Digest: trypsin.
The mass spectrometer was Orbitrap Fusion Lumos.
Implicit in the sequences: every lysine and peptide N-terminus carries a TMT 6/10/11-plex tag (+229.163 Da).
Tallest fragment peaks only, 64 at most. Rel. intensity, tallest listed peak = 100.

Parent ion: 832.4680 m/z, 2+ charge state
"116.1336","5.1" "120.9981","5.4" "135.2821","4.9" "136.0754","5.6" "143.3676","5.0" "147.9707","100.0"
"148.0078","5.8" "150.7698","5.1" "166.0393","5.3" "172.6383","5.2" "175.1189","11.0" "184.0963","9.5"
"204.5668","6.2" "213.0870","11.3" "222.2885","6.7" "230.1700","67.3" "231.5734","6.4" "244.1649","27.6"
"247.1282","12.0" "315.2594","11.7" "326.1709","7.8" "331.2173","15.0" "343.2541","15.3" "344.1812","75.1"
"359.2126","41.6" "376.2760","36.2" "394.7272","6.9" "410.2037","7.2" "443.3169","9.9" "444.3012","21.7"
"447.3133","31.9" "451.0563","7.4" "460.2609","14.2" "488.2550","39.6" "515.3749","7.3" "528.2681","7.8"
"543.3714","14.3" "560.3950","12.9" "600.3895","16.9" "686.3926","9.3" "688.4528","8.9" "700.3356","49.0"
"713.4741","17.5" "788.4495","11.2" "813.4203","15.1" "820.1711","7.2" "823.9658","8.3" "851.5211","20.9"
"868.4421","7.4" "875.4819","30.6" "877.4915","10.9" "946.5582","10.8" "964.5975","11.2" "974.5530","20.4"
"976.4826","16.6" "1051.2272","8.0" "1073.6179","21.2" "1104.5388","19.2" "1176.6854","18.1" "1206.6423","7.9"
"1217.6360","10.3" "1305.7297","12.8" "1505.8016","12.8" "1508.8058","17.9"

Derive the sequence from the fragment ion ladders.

The neutral mass calculated from the precursor m/z 832.4680 and charge 2+ is 1662.921 Da.

y series (read from the C-terminus; start 19.018, water plus a proton):
y1 376.2760: +357.2582 = K(+229.16)
y2 447.3133: +71.0373 = A
y3 560.3950: +113.0817 = L/I
y4 688.4528: +128.0578 = Q
y5 851.5211: +163.0683 = Y
y6 964.5975: +113.0764 = L/I
y8 1176.6854: +212.0879 = a gap, perhaps D + P
y9 1305.7297: +129.0443 = E
Step from the last y ion to MH+: 358.20 = E with the terminal +229.16

The b series goes from the N-terminus, and its starting value is a proton (1.007):
b1 359.2126: +358.2053 = E with the terminal +229.16
b2 488.2550: +129.0424 = E
b4 700.3356: +212.0806 = a gap, perhaps D + P
b5 813.4203: +113.0847 = L/I
b6 976.4826: +163.0623 = Y
b7 1104.5388: +128.0562 = Q
b8 1217.6360: +113.0972 = L/I
Difference between MH+ less water and the last b ion: 428.28 = a gap, perhaps A + K(+229.16)

These singly charged ions give only part of the sequence: EE<gap 212.0806>LYQLAK. L = Leu or Ile.

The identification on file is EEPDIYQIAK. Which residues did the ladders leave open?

PD weighs 212.080, for the gap of 212.0806.
Calculated mass 1662.923 Da; observed 1662.921 Da.

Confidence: 0.99
Assigned peaks:
230.1700,whole tag
700.3356,b(4)
359.2126,b(1)
488.2550,b(2)
376.2760,y(1)
447.3133,y(2)
851.5211,y(5)
1104.5388,b(7)
1176.6854,y(8)
976.4826,b(6)
813.4203,b(5)
331.2173,a(1)
543.3714,y(3)-NH3
460.2609,a(2)
560.3950,y(3)
1305.7297,y(9)
964.5975,y(6)
1217.6360,b(8)
688.4528,y(4)
823.9658,p-NH3^2
326.1709,int PDI
136.0754,imm. Y